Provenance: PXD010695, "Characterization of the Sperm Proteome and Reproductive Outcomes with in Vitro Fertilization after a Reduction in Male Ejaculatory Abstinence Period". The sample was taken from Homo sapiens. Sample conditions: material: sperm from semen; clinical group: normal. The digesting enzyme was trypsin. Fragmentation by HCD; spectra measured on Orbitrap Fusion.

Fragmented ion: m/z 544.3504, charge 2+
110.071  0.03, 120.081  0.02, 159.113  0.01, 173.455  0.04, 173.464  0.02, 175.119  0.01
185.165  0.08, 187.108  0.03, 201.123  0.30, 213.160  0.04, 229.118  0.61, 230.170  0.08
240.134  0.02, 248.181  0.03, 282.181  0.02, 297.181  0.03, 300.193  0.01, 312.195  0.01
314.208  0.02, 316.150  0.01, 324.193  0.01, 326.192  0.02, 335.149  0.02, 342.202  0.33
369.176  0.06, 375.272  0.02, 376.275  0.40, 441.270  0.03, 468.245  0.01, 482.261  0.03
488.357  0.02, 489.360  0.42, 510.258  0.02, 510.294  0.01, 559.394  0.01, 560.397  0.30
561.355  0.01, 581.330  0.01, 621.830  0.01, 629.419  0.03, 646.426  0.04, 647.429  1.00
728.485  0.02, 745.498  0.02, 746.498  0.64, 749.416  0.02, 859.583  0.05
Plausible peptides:
  DLIVSALK[TMT6plex] - near certain
Modifications: a TMT 6/10/11-plex tag on K8 | Formula: C47[13C]4H91N10[15N]O14 | Calculated mass: 1086.6852 Da | Cleavages seen: 6 of 7 | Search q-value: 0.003
Peaks accounted for:
110.071  0.03 (?), 120.081  0.02 (?), 159.113  0.01 (internal VS-CO), 173.455  0.04 (?), 173.464  0.02 (?), 175.119  0.01 (?)
185.165  0.08 (internal IV-CO), 187.108  0.03 (internal VS), 201.123  0.30 (a2), 213.160  0.04 (internal IV), 229.118  0.61 (b2), 230.170  0.08 (intact tag)
240.134  0.02 (?), 248.181  0.03 (?), 282.181  0.02 (internal IVS-H2O), 297.181  0.03 (?), 300.193  0.01 (internal IVS), 312.195  0.01 (?)
314.208  0.02 (a3), 316.150  0.01 (?), 324.193  0.01 (b3-H2O), 326.192  0.02 (?), 335.149  0.02 (?), 342.202  0.33 (b3)
369.176  0.06 (?), 375.272  0.02 (?), 376.275  0.40 (y1), 441.270  0.03 (b4), 468.245  0.01 (?), 482.261  0.03 (?)
488.357  0.02 (?), 489.360  0.42 (y2), 510.258  0.02 (?), 510.294  0.01 (b5-H2O), 559.394  0.01 (?), 560.397  0.30 (y3)
561.355  0.01 (?), 581.330  0.01 (b6-H2O), 621.830  0.01 (?), 629.419  0.03 (y4-H2O), 646.426  0.04 (?), 647.429  1.00 (y4)
728.485  0.02 (y5-H2O), 745.498  0.02 (?), 746.498  0.64 (y5), 749.416  0.02 (?), 859.583  0.05 (y6)